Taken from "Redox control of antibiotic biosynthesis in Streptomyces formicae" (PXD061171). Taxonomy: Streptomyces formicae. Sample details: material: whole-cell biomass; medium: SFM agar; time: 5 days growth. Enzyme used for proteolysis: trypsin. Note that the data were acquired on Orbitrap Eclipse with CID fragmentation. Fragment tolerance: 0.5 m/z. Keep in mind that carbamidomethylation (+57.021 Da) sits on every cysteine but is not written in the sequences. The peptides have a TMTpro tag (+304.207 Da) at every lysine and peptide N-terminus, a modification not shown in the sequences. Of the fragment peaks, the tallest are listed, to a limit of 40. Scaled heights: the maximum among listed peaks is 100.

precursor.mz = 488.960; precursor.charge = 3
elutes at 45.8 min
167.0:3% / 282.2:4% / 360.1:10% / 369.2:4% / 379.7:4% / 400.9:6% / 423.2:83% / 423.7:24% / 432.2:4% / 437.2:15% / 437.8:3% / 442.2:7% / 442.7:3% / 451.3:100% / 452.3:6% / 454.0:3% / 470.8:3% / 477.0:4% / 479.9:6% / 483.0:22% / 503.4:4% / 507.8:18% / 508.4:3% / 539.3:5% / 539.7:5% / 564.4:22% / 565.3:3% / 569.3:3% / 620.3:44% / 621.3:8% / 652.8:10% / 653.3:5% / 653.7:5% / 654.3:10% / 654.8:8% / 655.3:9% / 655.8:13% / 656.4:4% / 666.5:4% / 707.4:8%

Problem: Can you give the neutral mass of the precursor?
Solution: Computed: 1463.858 Da. Method: (m/z − 1.00728) × 3.

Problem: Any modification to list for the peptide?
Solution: No, nothing to report.

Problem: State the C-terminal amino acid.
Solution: Lysine, K.

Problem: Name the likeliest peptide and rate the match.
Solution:
#1 FLTAYNK [90%]

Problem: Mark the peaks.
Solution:
451.3: y1+
483.0: p-H2O+++
507.8: b6++ or y6++
360.1: b4-H2O++
666.5: b3+

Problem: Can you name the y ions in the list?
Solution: y1.

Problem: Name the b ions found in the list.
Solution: b3.

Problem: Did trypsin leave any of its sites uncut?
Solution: Count: 0.